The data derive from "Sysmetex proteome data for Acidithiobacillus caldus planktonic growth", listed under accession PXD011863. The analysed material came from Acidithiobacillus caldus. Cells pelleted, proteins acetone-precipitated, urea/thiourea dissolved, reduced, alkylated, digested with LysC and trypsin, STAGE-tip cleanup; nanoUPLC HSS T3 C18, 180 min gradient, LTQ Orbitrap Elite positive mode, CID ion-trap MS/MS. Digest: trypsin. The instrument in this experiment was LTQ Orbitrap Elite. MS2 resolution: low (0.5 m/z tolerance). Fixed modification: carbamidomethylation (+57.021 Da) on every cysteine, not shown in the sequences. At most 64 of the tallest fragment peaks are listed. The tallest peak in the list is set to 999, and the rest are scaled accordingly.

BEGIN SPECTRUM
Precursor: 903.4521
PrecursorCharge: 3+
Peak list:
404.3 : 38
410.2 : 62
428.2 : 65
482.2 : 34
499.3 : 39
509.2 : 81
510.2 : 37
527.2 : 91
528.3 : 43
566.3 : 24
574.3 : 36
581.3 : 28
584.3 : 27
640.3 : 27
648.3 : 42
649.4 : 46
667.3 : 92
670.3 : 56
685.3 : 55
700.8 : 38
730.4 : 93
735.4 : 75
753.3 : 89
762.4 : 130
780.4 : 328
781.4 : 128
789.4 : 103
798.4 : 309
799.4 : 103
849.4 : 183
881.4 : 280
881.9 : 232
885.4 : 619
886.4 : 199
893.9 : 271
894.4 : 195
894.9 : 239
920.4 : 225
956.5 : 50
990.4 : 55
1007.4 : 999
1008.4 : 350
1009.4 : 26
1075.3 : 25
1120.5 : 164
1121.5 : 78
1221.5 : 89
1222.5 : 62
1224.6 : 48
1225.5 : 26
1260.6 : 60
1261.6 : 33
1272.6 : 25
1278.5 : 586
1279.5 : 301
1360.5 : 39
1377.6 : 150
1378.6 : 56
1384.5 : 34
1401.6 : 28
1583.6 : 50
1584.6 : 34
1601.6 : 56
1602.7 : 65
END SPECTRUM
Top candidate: EVAQVGTISAN[Deamidated]SDESIGKIIAEAM[Oxidation]EK via the M+1 peak (prob. 70%) or EVAQVGTISANSDESIGKIIAEAM[Oxidation]EK via the M+2 peak (prob. 20%)
A deamidated peptide is hard to tell from a heavier isotope of the unmodified one.
Annotation for the leading candidate: 404.3 [y7(2+)] | 410.2 [b4-18] | 428.2 [b4] | 499.3 [a5] | 509.2 [b5-18] | 527.2 [b5] | 528.3 [b5 iso1] | 566.3 [b6-18] | 584.3 [b6] | 667.3 [b7-18] | 685.3 [b7] | 780.4 [b8-18] | 789.4 [y7-18] | 798.4 [b8] | 799.4 [b8 iso1] | 885.4 [b9] | 886.4 [b9 iso1] | 894.4 [b18(2+)] | 920.4 [y8] | 956.5 [b10] | 1007.4 [b20(2+)] | 1384.5 [b14-18] | 1602.7 [b16]